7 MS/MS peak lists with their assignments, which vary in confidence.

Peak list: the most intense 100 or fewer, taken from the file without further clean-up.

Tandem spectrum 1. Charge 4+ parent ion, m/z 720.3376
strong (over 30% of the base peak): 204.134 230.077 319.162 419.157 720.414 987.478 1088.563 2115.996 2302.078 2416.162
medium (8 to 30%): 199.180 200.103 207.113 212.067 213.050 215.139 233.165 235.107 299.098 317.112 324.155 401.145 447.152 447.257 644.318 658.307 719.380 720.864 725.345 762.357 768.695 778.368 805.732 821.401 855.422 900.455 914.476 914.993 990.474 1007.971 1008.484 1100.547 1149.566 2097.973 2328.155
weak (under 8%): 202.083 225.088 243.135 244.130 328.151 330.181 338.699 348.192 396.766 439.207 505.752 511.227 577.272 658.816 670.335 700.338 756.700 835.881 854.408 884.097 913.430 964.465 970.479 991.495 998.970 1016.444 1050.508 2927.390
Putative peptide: DNSFIWTSEKDGFNHIYVYDKN(deam)GK
Certainty: 99%
Lower-ranked matches: none in contention
Precursor mass error: -1.1 ppm | Protein: Dipeptidyl-peptidase-4 (SAMN05444388_101522, A0A1M5GQZ5)
Marked peaks: y2 = 204.134, y3 = 319.162, y4 = 447.257, y6 = 725.345, y8 = 987.478, y9 = 1100.547, y14++ = 835.881, y16++ = 964.465, y17++ = 1007.971, y18 = 2115.996, y19 = 2302.078, y20+++ = 805.732, b2 = 230.077, b3 = 317.112, y17-H2O++ = 998.970, y18-H2O = 2097.973, b2-H2O = 212.067, b2-NH3 = 213.050, b3-H2O = 299.098, b4-NH3 = 447.152, a2 = 202.083, int SF-CO = 207.113, int SF = 235.107, int KD = 244.130, int SFI-H2O = 330.181, int SFI = 348.192

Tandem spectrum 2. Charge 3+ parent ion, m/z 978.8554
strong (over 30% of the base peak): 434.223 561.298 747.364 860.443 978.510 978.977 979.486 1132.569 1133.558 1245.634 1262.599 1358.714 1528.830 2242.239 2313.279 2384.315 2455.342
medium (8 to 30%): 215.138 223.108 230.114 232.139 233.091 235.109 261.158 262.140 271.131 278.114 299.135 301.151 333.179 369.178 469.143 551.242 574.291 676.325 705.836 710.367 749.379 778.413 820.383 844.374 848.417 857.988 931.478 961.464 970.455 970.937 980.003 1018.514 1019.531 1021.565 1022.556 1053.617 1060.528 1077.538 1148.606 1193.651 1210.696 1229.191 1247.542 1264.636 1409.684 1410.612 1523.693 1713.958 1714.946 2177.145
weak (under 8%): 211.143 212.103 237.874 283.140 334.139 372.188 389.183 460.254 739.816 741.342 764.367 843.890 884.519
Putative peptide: YSTQAAASITNIK(cam)GLLINSAIADTQANK
Certainty: 75%
Lower-ranked matches: none in contention
Marked peaks: y2 = 261.158, y4 = 460.254, y5 = 561.298, y6 = 676.325, y7 = 747.364, y8 = 860.443, y9 = 931.478, y10 = 1018.514, y11 = 1132.569, y12 = 1245.634, y13 = 1358.714, y15 = 1528.830, y16 = 1713.958, y19++ = 1021.565, y21 = 2242.239, y22 = 2313.279, y23 = 2384.315, y24 = 2455.342, b5 = 551.242, b2-H2O = 233.091, b3-H2O = 334.139, a2 = 223.108, int TQ-H2O = 212.103, int IT = 215.138, int TQ = 230.114, int TQA-H2O = 283.140, int TQA = 301.151, int TQAA = 372.188, y16 13C = 1714.946

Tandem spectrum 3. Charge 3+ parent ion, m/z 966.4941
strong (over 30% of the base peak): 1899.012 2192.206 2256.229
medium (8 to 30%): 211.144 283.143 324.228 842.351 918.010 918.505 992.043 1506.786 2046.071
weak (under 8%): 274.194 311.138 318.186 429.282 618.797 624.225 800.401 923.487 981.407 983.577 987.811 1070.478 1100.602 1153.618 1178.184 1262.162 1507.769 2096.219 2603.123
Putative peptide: FYSENPLFPIANTIADINIDM(ox)IGRR picked at isotope +1
Certainty: 60%
Lower-ranked matches: none in contention
Marked peaks: y17 = 1899.012, y18 = 2046.071, y20 = 2256.229, b2 = 311.138, y20-CH4SO = 2192.206, b5-NH3 = 624.225, a2 = 283.143, int PL = 211.144

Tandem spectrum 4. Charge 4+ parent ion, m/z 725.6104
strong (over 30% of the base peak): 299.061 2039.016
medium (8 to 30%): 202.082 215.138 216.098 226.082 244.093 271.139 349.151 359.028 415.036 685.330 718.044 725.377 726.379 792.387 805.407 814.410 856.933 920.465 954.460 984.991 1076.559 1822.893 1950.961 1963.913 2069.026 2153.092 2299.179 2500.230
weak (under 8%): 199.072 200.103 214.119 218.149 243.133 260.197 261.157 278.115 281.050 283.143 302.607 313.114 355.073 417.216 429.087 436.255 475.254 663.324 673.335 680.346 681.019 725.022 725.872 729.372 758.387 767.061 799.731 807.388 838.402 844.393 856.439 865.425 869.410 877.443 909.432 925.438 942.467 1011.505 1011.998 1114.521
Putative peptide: GVNESNFLAQQSLKD(cam)EKFQNEAFAK
Certainty: 25%
Lower-ranked matches: GVNESNFLAQQSLKDE(cam)KFQNEAFAK (confidence 25%); GVNESNFLAQQSLK(cam)DEKFQNEAFAK (confidence 15%); GVNESNFLAQQSLKDEK(cam)FQNEAFAK (confidence 5%)
The fragments leave the site open.
Marked peaks under the best match: y2 = 218.149, y4 = 436.255, y7 = 807.388, y8 = 954.460, y14++ = 856.439, y15++ = 920.465, y17 = 2039.016, y17+++ = 680.346, y18++ = 1076.559, y18+++ = 718.044, y19 = 2299.179, y19+++ = 767.061, y21 = 2500.230, b3 = 271.139, b16++ = 909.432, y15-NH3 = 1822.893, y16-NH3 = 1950.961, y17-NH3++ = 1011.505, b8-NH3 = 844.393, int AQ = 200.103, int SN = 202.082, int VN = 214.119, int QS = 216.098, int NE-H2O = 226.082, int NE = 244.093, int SNF = 349.151, y17-NH3++ 13C = 1011.998

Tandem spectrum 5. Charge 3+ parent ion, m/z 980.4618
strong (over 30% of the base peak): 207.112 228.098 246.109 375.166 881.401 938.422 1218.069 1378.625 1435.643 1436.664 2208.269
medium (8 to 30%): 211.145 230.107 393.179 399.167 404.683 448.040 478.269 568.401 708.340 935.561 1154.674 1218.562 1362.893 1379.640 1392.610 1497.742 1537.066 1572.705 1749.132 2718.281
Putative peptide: TGSFISSTFYGDKLPDWVTEFNNE(cam)K
Certainty: 30%
Lower-ranked matches: none in contention
Marked peaks: y5 = 708.340, y7 = 938.422, y11 = 1435.643, b3 = 246.109, b4 = 393.179, b3-H2O = 228.098, b4-H2O = 375.166, int PDW = 399.167

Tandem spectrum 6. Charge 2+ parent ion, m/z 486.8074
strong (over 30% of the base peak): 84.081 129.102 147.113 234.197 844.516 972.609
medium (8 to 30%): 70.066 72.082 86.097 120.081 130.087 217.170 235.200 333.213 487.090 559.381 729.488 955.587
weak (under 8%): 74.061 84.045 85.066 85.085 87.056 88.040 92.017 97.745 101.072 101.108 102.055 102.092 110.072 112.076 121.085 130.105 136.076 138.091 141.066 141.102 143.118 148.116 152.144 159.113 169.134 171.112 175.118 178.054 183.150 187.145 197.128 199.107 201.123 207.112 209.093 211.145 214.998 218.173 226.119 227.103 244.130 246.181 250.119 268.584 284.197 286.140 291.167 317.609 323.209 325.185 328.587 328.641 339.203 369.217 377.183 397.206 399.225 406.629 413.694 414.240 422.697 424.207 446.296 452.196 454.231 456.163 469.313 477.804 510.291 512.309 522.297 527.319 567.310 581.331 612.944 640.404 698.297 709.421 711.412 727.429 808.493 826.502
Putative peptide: KDGLLISVK
Certainty: 99%
Lower-ranked matches: none in contention
Precursor mass error: -1.3 ppm | Protein: T9SS sorting signal type C domain-containing protein (SAMN05444388_1341, A0A1M5WDX0)
Marked peaks: y1 = 147.113, y2 = 246.181, y3 = 333.213, y4 = 446.296, y5 = 559.381, y7 = 729.488, y8 = 844.516, b2 = 244.130, b5 = 527.319, b6 = 640.404, b7 = 727.429, b8 = 826.502, y1-H2O = 129.102, y1-NH3 = 130.087, b2-H2O = 226.119, b2-NH3 = 227.103, b4-NH3 = 397.206, b4-NH3++ = 199.107, b5-NH3 = 510.291, b7-H2O = 709.421, b8-H2O = 808.493, a1 = 101.108, precursor-H2O++ = 477.804, precursor = 972.609, int GLL = 284.197, int DGL = 286.140, int DGLL = 399.225, Imm-V = 72.082, Imm-K-NH3 = 84.081, Imm-L/I = 86.097, Imm-D = 88.040, Imm-K-NH3 13C = 85.085, y1-H2O 13C = 130.105, y1 13C = 148.116

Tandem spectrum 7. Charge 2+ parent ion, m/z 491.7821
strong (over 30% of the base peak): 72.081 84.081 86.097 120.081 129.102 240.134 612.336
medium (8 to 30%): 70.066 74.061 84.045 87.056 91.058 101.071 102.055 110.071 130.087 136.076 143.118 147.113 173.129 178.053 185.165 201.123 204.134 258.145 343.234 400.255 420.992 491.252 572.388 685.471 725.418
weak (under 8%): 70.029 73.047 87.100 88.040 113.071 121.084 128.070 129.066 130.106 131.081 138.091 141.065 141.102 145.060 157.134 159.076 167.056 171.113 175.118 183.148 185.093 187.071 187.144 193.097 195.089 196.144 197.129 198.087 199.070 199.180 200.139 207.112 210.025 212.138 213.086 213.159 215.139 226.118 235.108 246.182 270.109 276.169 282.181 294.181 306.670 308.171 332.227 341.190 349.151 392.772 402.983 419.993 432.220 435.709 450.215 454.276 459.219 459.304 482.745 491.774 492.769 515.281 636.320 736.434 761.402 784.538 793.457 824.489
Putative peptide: GTVLPD(cam)PVK
Certainty: 75%
Lower-ranked matches: none in contention
Marked peaks: y1 = 147.113, y2 = 246.182, y3 = 343.234, y4 = 515.281, y5 = 612.336, y5++ = 306.670, y6 = 725.418, y7 = 824.489, b2 = 159.076, b3 = 258.145, y1-H2O = 129.102, y1-NH3 = 130.087, b2-H2O = 141.065, b3-H2O = 240.134, a2 = 131.081, Imm-P = 70.066, Imm-V = 72.081, Imm-T = 74.061, Imm-K-NH3 = 84.081, Imm-L/I = 86.097, Imm-L/I 13C = 87.100, y1-H2O 13C = 130.106

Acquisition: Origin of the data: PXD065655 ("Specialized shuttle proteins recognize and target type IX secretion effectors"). Organism: Flavobacterium johnsoniae. Digestion of the proteins employed trypsin. MS instrument: Q Exactive Plus. The peak lists were processed by MaxQuant, which moves fragments of known charge to their 1+ m/z.